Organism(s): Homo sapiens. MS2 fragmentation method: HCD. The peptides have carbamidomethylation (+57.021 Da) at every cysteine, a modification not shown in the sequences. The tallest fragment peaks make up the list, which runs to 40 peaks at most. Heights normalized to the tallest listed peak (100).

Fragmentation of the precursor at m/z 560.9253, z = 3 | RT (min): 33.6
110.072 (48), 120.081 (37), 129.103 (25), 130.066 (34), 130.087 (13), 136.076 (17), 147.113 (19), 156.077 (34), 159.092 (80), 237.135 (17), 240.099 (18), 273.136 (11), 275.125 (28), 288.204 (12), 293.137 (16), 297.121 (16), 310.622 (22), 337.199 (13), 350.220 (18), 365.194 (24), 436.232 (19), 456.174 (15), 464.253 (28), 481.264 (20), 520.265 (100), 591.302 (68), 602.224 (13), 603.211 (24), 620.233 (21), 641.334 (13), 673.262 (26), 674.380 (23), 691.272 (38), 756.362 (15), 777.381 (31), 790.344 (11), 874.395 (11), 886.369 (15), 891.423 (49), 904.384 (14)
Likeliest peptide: QQTDM(ox)AVNWAGGLHH (99%)
Modified residues: oxidation on M5
Formula: C71H105N23O23S
Share of listed intensity explained: 65%
Bond coverage: 8 of 14
Measured neutral mass: 1679.754 Da
Residues the ladder does not order: Q1-M5, G11-L13
Peaks accounted for:
110.072 48 imm(H)
120.081 37 unassigned
129.103 25 unassigned
130.066 34 unassigned
130.087 13 unassigned
136.076 17 unassigned
147.113 19 unassigned
156.077 34 y1
159.092 80 imm(W)
237.135 17 unassigned
240.099 18 b2-NH3
273.136 11 unassigned
275.125 28 y2-H2O
288.204 12 unassigned
293.137 16 y2
297.121 16 unassigned
310.622 22 unassigned
337.199 13 unassigned
350.220 18 unassigned
365.194 24 GGLH internal
436.232 19 unassigned
456.174 15 b4-NH3
464.253 28 unassigned
481.264 20 unassigned
520.265 100 y5
591.302 68 y6
602.224 13 b5-H2O
603.211 24 b5-NH3
620.233 21 b5
641.334 13 unassigned
673.262 26 b6-H2O
674.380 23 unassigned
691.272 38 b6
756.362 15 unassigned
777.381 31 y7
790.344 11 b7
874.395 11 y8-NH3
886.369 15 b8-H2O
891.423 49 y8
904.384 14 b8